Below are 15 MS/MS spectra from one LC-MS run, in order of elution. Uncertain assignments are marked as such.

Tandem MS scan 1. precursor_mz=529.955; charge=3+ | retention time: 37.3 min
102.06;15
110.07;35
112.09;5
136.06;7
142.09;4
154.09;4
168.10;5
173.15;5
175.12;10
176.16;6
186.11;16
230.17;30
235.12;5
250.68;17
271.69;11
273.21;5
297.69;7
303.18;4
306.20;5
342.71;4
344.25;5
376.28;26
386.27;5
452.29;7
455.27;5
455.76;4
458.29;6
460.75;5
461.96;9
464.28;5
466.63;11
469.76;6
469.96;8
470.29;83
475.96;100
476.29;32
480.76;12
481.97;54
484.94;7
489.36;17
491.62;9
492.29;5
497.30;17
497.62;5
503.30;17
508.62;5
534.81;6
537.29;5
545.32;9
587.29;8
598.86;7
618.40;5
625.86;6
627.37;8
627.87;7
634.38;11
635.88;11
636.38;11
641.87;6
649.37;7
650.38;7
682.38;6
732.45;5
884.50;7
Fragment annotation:
376.28 → y1
489.36 → y2
618.40 → y3
732.45 → y4
386.27 → b1
271.69 → b2++
306.20 → b3-H3PO4++
497.30 → parent-H3PO4+++
508.62 → parent-CH4SO+++
102.06 → immonium E
112.09 → immonium R-NH3
230.17 → cleaved tag
Possible peptides:
1. (+229.16)-RRS(+79.97)M(+15.99)NEIK(+229.16) (confidence 90%)
Formula: C57[13C]8H117N18[15N]2O21PS | Backbone bonds with an ion: 6 of 7 | Protein's organism: Mus musculus

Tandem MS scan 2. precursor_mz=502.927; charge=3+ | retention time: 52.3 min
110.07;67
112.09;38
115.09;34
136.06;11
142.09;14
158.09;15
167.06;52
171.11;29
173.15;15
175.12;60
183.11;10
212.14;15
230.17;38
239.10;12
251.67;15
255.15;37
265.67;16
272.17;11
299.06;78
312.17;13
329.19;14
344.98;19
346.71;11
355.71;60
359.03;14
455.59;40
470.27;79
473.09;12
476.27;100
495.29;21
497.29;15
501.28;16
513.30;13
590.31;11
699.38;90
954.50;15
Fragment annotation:
175.12 → y1
272.17 → y2
329.19 → y3
501.28 → y5
699.38 → y7
265.67 → b3++
158.09 → y1-NH3
255.15 → y2-NH3
312.17 → y3-NH3
513.30 → b3-NH3
355.71 → b5-H3PO4++
470.27 → parent-H3PO4+++
112.09 → immonium R-NH3
230.17 → cleaved tag
Possible peptides:
1. (+229.16)-SRGPT(+79.97)PTATGPR (confidence 98%)
Formula: C57[13C]4H105N19[15N]O22P | Backbone bonds with an ion: 6 of 11 | Protein's organism: Mus musculus

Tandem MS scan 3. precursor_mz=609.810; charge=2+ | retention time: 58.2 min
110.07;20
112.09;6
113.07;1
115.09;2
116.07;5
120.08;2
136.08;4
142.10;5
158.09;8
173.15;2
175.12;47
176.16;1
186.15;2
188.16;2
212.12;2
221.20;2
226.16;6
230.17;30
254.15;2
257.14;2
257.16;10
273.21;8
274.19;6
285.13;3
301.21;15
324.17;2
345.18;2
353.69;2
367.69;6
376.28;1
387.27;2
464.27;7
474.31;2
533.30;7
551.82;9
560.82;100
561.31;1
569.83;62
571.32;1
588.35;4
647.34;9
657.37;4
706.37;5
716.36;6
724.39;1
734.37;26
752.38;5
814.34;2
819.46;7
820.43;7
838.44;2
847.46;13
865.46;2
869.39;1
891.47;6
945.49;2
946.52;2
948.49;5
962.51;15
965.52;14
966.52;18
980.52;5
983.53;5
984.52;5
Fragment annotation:
175.12 → y1
274.19 → y2
387.27 → y3
474.31 → y4
588.35 → y5
301.21 → b1
464.27 → b2
158.09 → y1-NH3
257.16 → y2-NH3
571.32 → y5-NH3
657.37 → y6-H3PO4
820.43 → y7-H3PO4
533.30 → b3-H3PO4
647.34 → b4-H3PO4
734.37 → b5-H3PO4
814.34 → b5-H2O
847.46 → b6-H3PO4
946.52 → b7-H3PO4
273.21 → a1
560.82 → parent-H3PO4++
112.09 → immonium R-NH3
136.08 → immonium Y
230.17 → cleaved tag
Possible peptides:
1. (+229.16)-AYS(+79.97)NSIVR (confidence 99%)
Formula: C47[13C]4H85N13[15N]O18P | Backbone bonds with an ion: 7 of 7 | Protein's organism: Mus musculus

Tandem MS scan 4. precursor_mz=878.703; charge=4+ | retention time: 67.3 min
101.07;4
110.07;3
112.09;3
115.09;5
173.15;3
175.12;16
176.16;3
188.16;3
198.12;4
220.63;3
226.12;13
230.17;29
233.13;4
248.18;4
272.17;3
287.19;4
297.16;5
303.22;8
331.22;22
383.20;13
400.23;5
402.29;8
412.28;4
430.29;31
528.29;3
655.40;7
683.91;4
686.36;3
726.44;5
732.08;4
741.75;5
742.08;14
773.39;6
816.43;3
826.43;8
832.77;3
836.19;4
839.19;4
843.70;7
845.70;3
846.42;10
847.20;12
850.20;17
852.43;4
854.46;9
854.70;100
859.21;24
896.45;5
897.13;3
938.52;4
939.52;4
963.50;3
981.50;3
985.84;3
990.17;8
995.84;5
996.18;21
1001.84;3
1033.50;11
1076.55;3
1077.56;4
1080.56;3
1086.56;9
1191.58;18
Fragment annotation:
175.12 → y1
400.23 → y3
528.29 → y4
686.36 → y6
773.39 → y7
1033.50 → y9
1191.58 → y11
331.22 → b1
430.29 → b2
655.40 → b4
726.44 → b5
938.52 → b7
683.91 → b9++
383.20 → y3-NH3
412.28 → b2-H2O
303.22 → a1
402.29 → a2
297.16 → internal PQA
101.07 → immonium Q
112.09 → immonium R-NH3
230.17 → cleaved tag
939.52 → b7 M+1
Possible peptides:
1. (+229.16)-TVPQAPDK(+229.16)ATSSLRQS(+79.97)DGTPYSSAQPQR (confidence 25%)
2. (+229.16)-TVPQAPDK(+229.16)ATSS(+79.97)LRQSDGTPYSSAQPQR (confidence 25%)
3. (+229.16)-TVPQAPDK(+229.16)ATS(+79.97)SLRQSDGTPYSSAQPQR (confidence 20%)
4. (+229.16)-TVPQAPDK(+229.16)AT(+79.97)SSLRQSDGTPYSSAQPQR (confidence 15%)
5. none of these (confidence 15%)
Protein's organism: Mus musculus

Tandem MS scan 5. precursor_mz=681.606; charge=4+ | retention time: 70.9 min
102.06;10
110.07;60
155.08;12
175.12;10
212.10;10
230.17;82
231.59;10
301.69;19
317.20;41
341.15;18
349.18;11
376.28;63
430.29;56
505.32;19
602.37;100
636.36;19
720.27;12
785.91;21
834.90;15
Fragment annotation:
376.28 → y1
505.32 → y2
602.37 → y3
301.69 → y3++
317.20 → b1
430.29 → b2
834.90 → b13++
636.36 → b10-H3PO4++
785.91 → b13-H3PO4++
155.08 → internal PG
212.10 → internal PGG
341.15 → internal PGGE
720.27 → internal PRS(+79.97)PSD
102.06 → immonium E
110.07 → immonium H
230.17 → cleaved tag
Possible peptides:
1. (+229.16)-SLPPSTHPRS(+79.97)PSDPGGELPEK(+229.16) (confidence 50%)
2. (+229.16)-SLPPS(+79.97)THPRSPSDPGGELPEK(+229.16) (confidence 20%)
3. (+229.16)-SLPPST(+79.97)HPRSPSDPGGELPEK(+229.16) (confidence 15%)
Protein's organism: Mus musculus

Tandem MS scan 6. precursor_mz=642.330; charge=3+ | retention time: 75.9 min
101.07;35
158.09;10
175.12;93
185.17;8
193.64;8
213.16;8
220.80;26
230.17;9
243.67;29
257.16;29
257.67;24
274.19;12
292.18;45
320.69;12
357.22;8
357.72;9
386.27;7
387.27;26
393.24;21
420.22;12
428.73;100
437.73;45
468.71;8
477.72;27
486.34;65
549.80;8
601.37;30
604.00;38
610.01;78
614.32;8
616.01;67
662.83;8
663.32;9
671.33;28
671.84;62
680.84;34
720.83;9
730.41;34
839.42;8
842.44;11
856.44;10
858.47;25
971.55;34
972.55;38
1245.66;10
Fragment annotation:
175.12 → y1
274.19 → y2
387.27 → y3
486.34 → y4
243.67 → y4++
601.37 → y5
730.41 → y6
858.47 → y7
971.55 → y8
386.27 → b1
193.64 → b1++
257.67 → b2++
477.72 → b6++
158.09 → y1-NH3
257.16 → y2-NH3
614.32 → y11-NH3++
663.32 → b3-H2O
292.18 → b3-H3PO4++
320.69 → b4-H3PO4++
856.44 → b6-H3PO4
428.73 → b6-H3PO4++
468.71 → b6-H2O++
671.33 → b10-H3PO4++
185.17 → internal VI-CO
213.16 → internal VI
101.07 → immonium Q
230.17 → cleaved tag
972.55 → y8 M+1
Possible peptides:
1. (+229.16)-RQS(+79.97)GTDLQEDVIVR (confidence 99%)
Formula: C74[13C]4H135N23[15N]O30P | Backbone bonds with an ion: 10 of 13 | Protein's organism: Mus musculus

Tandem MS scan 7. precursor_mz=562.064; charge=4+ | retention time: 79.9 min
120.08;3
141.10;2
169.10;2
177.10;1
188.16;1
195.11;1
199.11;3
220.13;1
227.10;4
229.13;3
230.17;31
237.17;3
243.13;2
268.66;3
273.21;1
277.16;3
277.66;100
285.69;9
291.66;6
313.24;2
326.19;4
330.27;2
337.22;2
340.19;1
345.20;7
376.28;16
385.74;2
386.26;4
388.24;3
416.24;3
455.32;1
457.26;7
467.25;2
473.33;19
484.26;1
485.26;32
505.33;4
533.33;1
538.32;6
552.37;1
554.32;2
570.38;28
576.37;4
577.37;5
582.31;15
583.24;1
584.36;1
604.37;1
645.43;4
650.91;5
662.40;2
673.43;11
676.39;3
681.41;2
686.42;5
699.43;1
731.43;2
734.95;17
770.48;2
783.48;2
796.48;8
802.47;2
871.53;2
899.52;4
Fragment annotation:
376.28 → y1
473.33 → y2
237.17 → y2++
570.38 → y3
285.69 → y3++
699.43 → y4
796.48 → y5
577.37 → y6++
650.91 → y7++
686.42 → y8++
734.95 → y9++
783.48 → y10++
345.20 → b1
416.24 → b2
583.24 → b3
455.32 → y2-H2O
552.37 → y3-H2O
681.41 → y4-H2O
485.26 → b3-H3PO4
582.31 → b4-H3PO4
676.39 → b9-H3PO4++
388.24 → a2
141.10 → internal PA-CO
169.10 → internal PA
195.11 → internal PP
199.11 → internal PE-CO
227.10 → internal PE
505.33 → internal FK(+229.16)
576.37 → internal AFK(+229.16)
584.36 → internal K(+229.16)PE
673.43 → internal PAFK(+229.16)
731.43 → internal FK(+229.16)PE
770.48 → internal PPAFK(+229.16)
899.52 → internal PAFK(+229.16)PE
120.08 → immonium F
230.17 → cleaved tag
Possible peptides:
1. (+229.16)-DAS(+79.97)PPPAFK(+229.16)PEPPK(+229.16) (confidence 99%)
Formula: C93[13C]12H165N19[15N]3O29P | Backbone bonds with an ion: 13 of 13 | Protein's organism: Mus musculus

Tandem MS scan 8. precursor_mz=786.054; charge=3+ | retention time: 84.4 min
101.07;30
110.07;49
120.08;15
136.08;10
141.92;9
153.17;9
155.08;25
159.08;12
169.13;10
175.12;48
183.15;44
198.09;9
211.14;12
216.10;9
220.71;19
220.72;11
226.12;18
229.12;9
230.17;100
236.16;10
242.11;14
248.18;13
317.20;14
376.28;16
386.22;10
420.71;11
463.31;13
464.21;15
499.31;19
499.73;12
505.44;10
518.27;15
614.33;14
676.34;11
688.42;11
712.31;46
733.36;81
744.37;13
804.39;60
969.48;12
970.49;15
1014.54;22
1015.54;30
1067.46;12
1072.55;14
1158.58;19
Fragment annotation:
175.12 → y1
518.27 → y6
676.34 → y8
733.36 → y9
804.39 → y10
1014.54 → y12
1158.58 → y14
317.20 → b1
712.31 → b4
386.22 → b2-H3PO4
499.31 → b3-H3PO4
614.33 → b4-H3PO4
1067.46 → b8-H2O
198.09 → internal AGS-H2O
216.10 → internal AGS
242.11 → internal SGP
101.07 → immonium Q
230.17 → cleaved tag
Possible peptides:
1. (+229.16)-SS(+79.97)IDSQASLSGPLAGSAAGSGAR (confidence 95%)
Formula: C90[13C]4H160N28[15N]O39P | Backbone bonds with an ion: 9 of 22 | Protein's organism: Mus musculus

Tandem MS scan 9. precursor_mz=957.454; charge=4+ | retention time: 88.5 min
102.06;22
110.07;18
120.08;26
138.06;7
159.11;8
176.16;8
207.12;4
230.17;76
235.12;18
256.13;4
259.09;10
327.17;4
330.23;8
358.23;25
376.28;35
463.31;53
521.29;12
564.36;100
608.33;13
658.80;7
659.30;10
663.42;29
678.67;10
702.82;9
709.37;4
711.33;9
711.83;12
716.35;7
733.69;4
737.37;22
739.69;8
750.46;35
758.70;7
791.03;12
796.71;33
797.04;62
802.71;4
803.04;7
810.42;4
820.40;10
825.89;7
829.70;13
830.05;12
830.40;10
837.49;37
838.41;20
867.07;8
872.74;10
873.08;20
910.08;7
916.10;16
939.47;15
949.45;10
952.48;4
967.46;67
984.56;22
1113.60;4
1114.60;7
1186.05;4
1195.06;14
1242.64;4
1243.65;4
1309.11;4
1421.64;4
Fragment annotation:
376.28 → y1
463.31 → y2
564.36 → y3
663.42 → y4
750.46 → y5
837.49 → y6
984.56 → y7
1113.60 → y8
1242.64 → y9
358.23 → b1
521.29 → b2
608.33 → b3
737.37 → b4
838.41 → b5
967.46 → b6
658.80 → b9++
952.48 → b12++
716.35 → b14+++
791.03 → b16+++
820.40 → b5-H2O
949.45 → b6-H2O
330.23 → a1
709.37 → a4
810.42 → a5
939.47 → a6
207.12 → internal PH-CO
235.12 → internal PH
259.09 → internal EE
102.06 → immonium E
110.07 → immonium H
120.08 → immonium F
230.17 → cleaved tag
659.30 → b9++ M+1
1243.65 → y9 M+1
Possible peptides:
1. (+229.16)-QYSETEPHDTK(+229.16)EENS(+79.97)GDVEEFSSVTSK(+229.16) (confidence 90%)
2. (+229.16)-QYSETEPHDT(+79.97)K(+229.16)EENSGDVEEFSSVTSK(+229.16) (confidence 10%)
Formula: C151[13C]12H252N36[15N]3O64P | Backbone bonds with an ion: 19 of 26 | Protein's organism: Mus musculus

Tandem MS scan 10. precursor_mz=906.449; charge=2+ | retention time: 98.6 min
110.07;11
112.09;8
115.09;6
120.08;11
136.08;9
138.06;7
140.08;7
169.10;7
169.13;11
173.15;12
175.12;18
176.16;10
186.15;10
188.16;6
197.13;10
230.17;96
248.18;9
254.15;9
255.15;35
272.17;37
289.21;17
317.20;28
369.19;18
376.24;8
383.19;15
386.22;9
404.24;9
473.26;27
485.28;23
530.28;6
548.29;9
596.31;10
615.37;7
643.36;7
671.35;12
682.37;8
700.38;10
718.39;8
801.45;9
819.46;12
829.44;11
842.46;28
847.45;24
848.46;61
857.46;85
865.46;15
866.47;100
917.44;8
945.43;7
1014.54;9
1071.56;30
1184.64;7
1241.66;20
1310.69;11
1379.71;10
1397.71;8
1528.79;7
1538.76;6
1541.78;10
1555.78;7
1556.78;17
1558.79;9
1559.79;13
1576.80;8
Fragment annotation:
175.12 → y1
272.17 → y2
386.22 → y3
485.28 → y4
671.35 → y6
1014.54 → y9
1071.56 → y10
1184.64 → y11
1241.66 → y12
317.20 → b1
404.24 → b2
945.43 → b7
255.15 → y2-NH3
369.19 → y3-NH3
1310.69 → y13-H3PO4
1397.71 → y14-H3PO4
473.26 → b3-H3PO4
530.28 → b4-H3PO4
643.36 → b5-H3PO4
700.38 → b6-H3PO4
847.45 → b7-H3PO4
289.21 → a1
376.24 → a2
917.44 → a7
857.46 → parent-H3PO4++
169.13 → internal PV-CO
197.13 → internal PV
254.15 → internal PVG
383.19 → internal PVGE
596.31 → internal PVGEVN
112.09 → immonium R-NH3
120.08 → immonium F
230.17 → cleaved tag
Possible peptides:
1. (+229.16)-SSS(+79.97)GLGFPVGEVNPR (confidence 98%)
Formula: C73[13C]4H124N20[15N]O27P | Backbone bonds with an ion: 12 of 14 | Protein's organism: Mus musculus

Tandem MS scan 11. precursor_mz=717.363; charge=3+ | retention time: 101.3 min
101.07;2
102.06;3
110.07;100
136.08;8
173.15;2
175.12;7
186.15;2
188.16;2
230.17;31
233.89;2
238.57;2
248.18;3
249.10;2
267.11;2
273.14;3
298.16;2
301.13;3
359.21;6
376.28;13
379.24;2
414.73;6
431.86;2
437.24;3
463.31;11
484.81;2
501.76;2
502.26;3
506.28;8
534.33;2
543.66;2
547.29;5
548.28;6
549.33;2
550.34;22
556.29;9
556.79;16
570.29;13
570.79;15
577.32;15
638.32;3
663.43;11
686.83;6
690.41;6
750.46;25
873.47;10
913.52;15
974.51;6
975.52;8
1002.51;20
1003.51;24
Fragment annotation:
376.28 → y1
463.31 → y2
550.34 → y3
663.43 → y4
750.46 → y5
913.52 → y6
359.21 → b1
506.28 → b2
577.32 → b3
690.41 → b4
873.47 → b6-H3PO4
1002.51 → b7-H3PO4
570.29 → b8-H3PO4++
549.33 → a3
249.10 → internal EH-H2O
267.11 → internal EH
273.14 → internal HY-CO
301.13 → internal HY
102.06 → immonium E
110.07 → immonium H
136.08 → immonium Y
230.17 → cleaved tag
570.79 → b8-H3PO4++ M+1
1003.51 → b7-H3PO4 M+1
Possible peptides:
1. (+229.16)-EFALS(+79.97)NEHYSLSSK(+229.16) (confidence 99%)
Formula: C87[13C]8H147N20[15N]2O32P | Backbone bonds with an ion: 10 of 13

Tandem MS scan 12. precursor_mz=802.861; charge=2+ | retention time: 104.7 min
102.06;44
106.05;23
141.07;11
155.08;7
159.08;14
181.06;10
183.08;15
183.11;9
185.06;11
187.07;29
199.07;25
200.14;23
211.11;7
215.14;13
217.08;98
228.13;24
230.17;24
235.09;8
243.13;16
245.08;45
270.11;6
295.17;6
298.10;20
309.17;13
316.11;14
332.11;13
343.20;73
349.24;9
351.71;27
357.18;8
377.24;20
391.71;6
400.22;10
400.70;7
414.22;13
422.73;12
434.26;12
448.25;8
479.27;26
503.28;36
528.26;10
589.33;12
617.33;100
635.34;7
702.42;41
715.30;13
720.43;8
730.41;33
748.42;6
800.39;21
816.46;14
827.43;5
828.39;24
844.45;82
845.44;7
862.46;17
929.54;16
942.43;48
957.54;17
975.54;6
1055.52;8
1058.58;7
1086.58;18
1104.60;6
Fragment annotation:
106.05 → y1
235.09 → y2
377.24 → b1
434.26 → b2
715.30 → b4
828.39 → b5
942.43 → b6
1055.52 → b7
217.08 → y2-H2O
332.11 → y3-H2O
503.28 → b3-H3PO4
617.33 → b4-H3PO4
730.41 → b5-H3PO4
844.45 → b6-H3PO4
957.54 → b7-H3PO4
1086.58 → b8-H3PO4
349.24 → a1
800.39 → a5
159.08 → internal AD-CO
187.07 → internal AD
200.14 → internal NI-CO
215.14 → internal LE-CO
228.13 → internal NI
243.13 → internal LE
245.08 → internal DE
298.10 → internal EAD-H2O
316.11 → internal EAD
357.18 → internal NLE
102.06 → immonium E
230.17 → cleaved tag
Possible peptides:
1. (+229.16)-FGS(+79.97)NINLEADES (confidence 99%)
Formula: C62[13C]4H103N15[15N]O28P | Backbone bonds with an ion: 8 of 11 | Protein's organism: Mus musculus

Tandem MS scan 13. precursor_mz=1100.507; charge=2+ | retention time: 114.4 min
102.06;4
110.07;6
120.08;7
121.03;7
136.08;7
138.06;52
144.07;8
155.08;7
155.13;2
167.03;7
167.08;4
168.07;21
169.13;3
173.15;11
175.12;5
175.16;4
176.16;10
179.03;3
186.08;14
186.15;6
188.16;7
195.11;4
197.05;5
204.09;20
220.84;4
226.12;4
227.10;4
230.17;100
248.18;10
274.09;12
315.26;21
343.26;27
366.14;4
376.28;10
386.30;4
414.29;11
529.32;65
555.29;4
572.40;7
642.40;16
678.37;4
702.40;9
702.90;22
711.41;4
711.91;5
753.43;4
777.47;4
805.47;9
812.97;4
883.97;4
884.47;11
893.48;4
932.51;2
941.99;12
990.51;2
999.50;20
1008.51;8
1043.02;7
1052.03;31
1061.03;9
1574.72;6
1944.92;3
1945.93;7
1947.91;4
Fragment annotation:
343.26 → b1
414.29 → b2
529.32 → b3
642.40 → b4
805.47 → b5
711.41 → b9++
702.40 → b9-H2O++
883.97 → b12-H3PO4++
315.26 → a1
386.30 → a2
777.47 → a5
120.08 → immonium F
136.08 → immonium Y
230.17 → cleaved tag
711.91 → b9++ M+1
Possible peptides:
1. (+229.16)-LADLYGSK(+229.16)DT(+79.97)FDDDS (confidence 60%)
2. (+229.16)-LADLYGS(+79.97)K(+229.16)DTFDDDS (confidence 35%)
Protein's organism: Mus musculus

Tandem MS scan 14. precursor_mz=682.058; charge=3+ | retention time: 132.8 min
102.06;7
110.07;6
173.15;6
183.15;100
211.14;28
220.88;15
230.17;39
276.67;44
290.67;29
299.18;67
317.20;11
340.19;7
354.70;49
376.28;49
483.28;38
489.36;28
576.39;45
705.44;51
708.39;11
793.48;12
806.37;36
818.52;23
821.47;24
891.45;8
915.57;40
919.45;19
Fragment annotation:
376.28 → y1
489.36 → y2
576.39 → y3
705.44 → y4
818.52 → y5
915.57 → y6
317.20 → b1
806.37 → b5
919.45 → b6
483.28 → b3-H3PO4
708.39 → b5-H3PO4
821.47 → b6-H3PO4
891.45 → a6
183.15 → internal LP-CO
211.14 → internal LP
340.19 → internal PIE
102.06 → immonium E
230.17 → cleaved tag
Possible peptides:
1. (+229.16)-SPS(+79.97)PQLPLPIESIK(+229.16) (confidence 95%)
Formula: C85[13C]8H157N18[15N]2O28P | Backbone bonds with an ion: 9 of 13 | Protein's organism: Mus musculus

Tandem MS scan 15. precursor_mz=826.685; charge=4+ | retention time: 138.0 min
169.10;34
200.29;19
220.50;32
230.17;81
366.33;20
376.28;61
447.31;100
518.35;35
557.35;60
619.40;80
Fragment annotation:
376.28 → y1
447.31 → y2
518.35 → y3
619.40 → y4
557.35 → b3
169.10 → internal PA
230.17 → cleaved tag
Possible peptides:
1. (+229.16)-LVDIIC(+57.02)DK(+229.16)M(+15.99)SES(+79.97)LETDPAITAAK(+229.16) (confidence 20%)
2. (+229.16)-LVDIIC(+57.02)DK(+229.16)M(+15.99)S(+79.97)ESLETDPAITAAK(+229.16) (confidence 20%)
3. (+229.16)-LVDIIC(+57.02)DK(+229.16)M(+15.99)SESLET(+79.97)DPAITAAK(+229.16) (confidence 20%)
4. none of these (confidence 40%)

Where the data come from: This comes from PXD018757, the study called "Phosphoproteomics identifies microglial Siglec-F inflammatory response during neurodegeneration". Source organism: Mus musculus. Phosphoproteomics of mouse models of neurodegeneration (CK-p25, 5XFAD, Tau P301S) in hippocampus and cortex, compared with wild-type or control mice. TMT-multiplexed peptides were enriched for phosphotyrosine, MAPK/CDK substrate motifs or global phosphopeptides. Sample details: method: TMT labelled, phosphopeptide enrichment, LC-MS/MS. Peptides were generated by digestion with trypsin. MS/MS fragmentation: HCD.